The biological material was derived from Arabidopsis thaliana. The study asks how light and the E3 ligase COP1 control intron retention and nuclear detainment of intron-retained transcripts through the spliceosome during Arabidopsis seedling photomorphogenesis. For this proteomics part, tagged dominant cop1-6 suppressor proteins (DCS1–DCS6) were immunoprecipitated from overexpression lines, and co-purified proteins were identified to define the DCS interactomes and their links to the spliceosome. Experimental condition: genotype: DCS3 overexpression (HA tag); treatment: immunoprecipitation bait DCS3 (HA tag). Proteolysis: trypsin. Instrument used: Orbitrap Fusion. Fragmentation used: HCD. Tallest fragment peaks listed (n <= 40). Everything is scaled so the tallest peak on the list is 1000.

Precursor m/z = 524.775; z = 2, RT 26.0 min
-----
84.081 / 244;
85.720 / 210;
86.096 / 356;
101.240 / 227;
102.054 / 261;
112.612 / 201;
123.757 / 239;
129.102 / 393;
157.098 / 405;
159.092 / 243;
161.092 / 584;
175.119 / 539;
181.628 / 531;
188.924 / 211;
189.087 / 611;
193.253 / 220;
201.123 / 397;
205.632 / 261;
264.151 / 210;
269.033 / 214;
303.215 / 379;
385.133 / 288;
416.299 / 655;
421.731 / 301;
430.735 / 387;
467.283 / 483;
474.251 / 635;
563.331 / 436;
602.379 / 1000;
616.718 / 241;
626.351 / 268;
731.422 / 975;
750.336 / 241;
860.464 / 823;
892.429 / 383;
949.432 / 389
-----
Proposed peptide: TSEEWLKR
Certainty: confident, 99%
Mods: none
Elemental formula: C46H73N13O15
Monoisotopic mass: 1047.5349 Da
Share of listed intensity explained: 55%
Order not fixed by the main ion series: none
Peak labels: 84.081 (imm(K-NH3)) | 86.096 (imm(L/I)) | 102.054 (imm(E)) | 159.092 (imm(W)) | 161.092 (a2) | 175.119 (y1) | 189.087 (b2) | 303.215 (y2) | 416.299 (y3) | 421.731 (y6-H2O²⁺) | 430.735 (y6²⁺) | 474.251 (y7²⁺) | 602.379 (y4) | 731.422 (y5) | 860.464 (y6)